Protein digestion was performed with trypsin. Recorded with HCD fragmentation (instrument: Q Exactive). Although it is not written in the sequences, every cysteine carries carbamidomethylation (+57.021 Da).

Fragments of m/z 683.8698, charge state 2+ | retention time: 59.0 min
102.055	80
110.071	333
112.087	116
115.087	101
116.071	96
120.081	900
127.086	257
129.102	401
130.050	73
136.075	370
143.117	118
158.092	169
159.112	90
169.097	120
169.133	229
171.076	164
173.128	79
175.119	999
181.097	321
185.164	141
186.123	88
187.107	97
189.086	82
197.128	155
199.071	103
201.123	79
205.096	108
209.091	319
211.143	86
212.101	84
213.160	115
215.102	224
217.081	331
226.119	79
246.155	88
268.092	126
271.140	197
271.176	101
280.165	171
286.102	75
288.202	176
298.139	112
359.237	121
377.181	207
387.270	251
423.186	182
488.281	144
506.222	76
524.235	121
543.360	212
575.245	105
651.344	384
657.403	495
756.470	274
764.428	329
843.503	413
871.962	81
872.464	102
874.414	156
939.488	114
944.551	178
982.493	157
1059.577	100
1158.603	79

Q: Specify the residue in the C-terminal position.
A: It is arginine (R).

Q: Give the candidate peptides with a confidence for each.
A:
#1 [Gln->pyro-Glu]-QPVDTSVNGVVIR 99%

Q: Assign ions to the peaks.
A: y1 175.119, y2 288.202, y3 387.270, y5 543.360, y6 657.403, y7 756.470, y8 843.503, y9 944.551, y10 1059.577, b2 209.091, b4 423.186, b5 524.235, y1-NH3 158.092, y2-NH3 271.176, b5-H2O 506.222, a2 181.097, a3 280.165, internal VNG 271.140, immonium R-NH3 112.087